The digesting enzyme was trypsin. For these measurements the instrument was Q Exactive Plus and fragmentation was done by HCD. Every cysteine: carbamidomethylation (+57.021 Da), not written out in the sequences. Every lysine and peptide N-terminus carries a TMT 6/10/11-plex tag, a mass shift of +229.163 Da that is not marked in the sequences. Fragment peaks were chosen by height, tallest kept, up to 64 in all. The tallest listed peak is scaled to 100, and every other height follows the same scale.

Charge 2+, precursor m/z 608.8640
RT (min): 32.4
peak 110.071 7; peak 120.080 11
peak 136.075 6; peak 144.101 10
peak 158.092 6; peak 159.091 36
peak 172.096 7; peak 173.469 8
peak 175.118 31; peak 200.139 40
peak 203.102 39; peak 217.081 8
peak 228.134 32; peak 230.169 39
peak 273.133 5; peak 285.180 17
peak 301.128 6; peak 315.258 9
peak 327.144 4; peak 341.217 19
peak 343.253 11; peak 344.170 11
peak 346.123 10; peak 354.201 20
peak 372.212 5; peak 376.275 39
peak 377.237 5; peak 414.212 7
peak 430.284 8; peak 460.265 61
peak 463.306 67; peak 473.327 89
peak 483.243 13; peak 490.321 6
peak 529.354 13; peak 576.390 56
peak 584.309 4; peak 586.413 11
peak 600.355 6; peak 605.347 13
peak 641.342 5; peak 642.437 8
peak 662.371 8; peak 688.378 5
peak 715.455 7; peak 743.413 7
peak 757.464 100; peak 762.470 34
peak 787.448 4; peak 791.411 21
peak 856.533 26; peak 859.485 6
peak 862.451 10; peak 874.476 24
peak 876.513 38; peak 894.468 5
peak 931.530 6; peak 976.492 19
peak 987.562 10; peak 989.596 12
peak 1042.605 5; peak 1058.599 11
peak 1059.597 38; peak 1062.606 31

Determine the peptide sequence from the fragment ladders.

Precursor m/z 608.8640, charge 2+, neutral mass 1215.713 Da.

y fragments, read from the C-terminus, starting with one water and one proton (19.018):
y1 175.118: +156.100 = R
y3 460.265: +285.147 = a gap (could be E + R, or V + W, in either order)
y5 688.378: +228.113 = a gap (could be D + L/I, or E + V, or M + P, in either order)
y6 787.448: +99.070 = V
y7 874.476: +87.028 = S
What remains between the final y ion and the whole peptide (MH+)? 342.24 = L/I with the terminal +229.16

The b-ion series, read from the N-terminus, with a start of 1.007 (one proton):
b1 343.253: +342.246 = L/I with the terminal +229.16
b2 430.284: +87.031 = S
b3 529.354: +99.070 = V
b4 642.437: +113.083 = L/I
b5 757.464: +115.027 = D
b6 856.533: +99.069 = V
b7 1042.605: +186.072 = W
Remaining mass between the last b ion and MH+ - H2O: 156.11 = R

Match = LSVLDVWR, mass (calc.) = 1215.718 Da. The steps do not tell L from I, so the letters chosen there are not shown by the ladders.

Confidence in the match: 0.99
Fragment assignments: 175.118: y1, 460.265: y3, 688.378: y5, 787.448: y6, 874.476: y7, 343.253: b1, 430.284: b2, 529.354: b3, 642.437: b4, 757.464: b5, 856.533: b6, 1042.605: b7, 158.092: y1-17, 344.170: y2-17, 315.258: a1, 600.355: precursor-17^2+, 159.091: imm. W, 230.169: cleaved tag